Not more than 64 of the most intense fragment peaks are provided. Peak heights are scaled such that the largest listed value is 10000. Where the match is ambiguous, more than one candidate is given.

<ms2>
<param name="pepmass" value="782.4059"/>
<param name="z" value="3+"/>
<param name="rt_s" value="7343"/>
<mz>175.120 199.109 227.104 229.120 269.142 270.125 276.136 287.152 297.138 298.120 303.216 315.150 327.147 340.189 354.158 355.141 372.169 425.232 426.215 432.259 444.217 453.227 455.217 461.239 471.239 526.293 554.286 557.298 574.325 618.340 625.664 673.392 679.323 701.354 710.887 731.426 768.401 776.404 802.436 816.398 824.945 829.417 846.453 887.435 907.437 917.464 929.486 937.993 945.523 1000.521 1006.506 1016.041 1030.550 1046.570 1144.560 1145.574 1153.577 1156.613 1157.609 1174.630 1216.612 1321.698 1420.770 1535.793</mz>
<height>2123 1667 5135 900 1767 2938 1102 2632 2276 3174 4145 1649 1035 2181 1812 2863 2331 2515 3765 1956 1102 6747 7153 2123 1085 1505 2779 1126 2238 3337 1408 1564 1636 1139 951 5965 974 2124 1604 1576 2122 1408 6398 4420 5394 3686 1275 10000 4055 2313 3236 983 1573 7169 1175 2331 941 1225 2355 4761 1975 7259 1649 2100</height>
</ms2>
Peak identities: {"y1": 175.120, "y2": 303.216, "y3": 432.259, "y4": 618.340, "y5": 731.426, "y6": 846.453, "y7": 945.523, "y8": 1046.570, "y9": 1174.630, "y10": 1321.698, "y11": 1420.770, "y11++": 710.887, "y12": 1535.793, "y12++": 768.401, "y13++": 824.945, "y15++": 937.993, "y17++": 1016.041, "b2": 315.150, "b3": 372.169, "b4": 471.239, "y9-H2O": 1156.613, "y9-NH3": 1157.609, "y15-NH3++": 929.486, "b2-H2O": 297.138, "b2-NH3": 298.120, "b3-H2O": 354.158, "b3-NH3": 355.141, "b4-H2O": 453.227, "b6-H2O": 679.323, "b8-H2O": 907.437, "b9-H2O": 1006.506, "b10-H2O": 1153.577, "a2": 287.152, "p-H2O+++": 776.404, "internal PE-CO": 199.109, "internal PE": 227.104, "internal ID": 229.120, "internal FQ": 276.136, "internal PEI": 340.189, "internal PEID": 455.217, "internal PEIDV": 554.286, "internal PEIDVF": 701.354}
Proposed sequence: QWGVPEIDVFQTVDLWEKR (confidence 99%)
PTMs: none | Molecular formula: C109H161N27O31 | Calculated mass: 2344.1852 Da | Precursor mass error: +4.6 ppm | Share of listed intensity explained: 74% | Backbone bonds with an ion: 16 of 18 | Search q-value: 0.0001 | Neutral mass: 2344.196 Da | Residues whose order the peaks leave open: Q1-W2, P5-E6

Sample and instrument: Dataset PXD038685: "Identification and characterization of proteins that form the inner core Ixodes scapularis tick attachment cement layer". The study covers Ixodes scapularis and Oryctolagus cuniculus. Digestion of the proteins employed trypsin. The measurements were made on Q Exactive HF.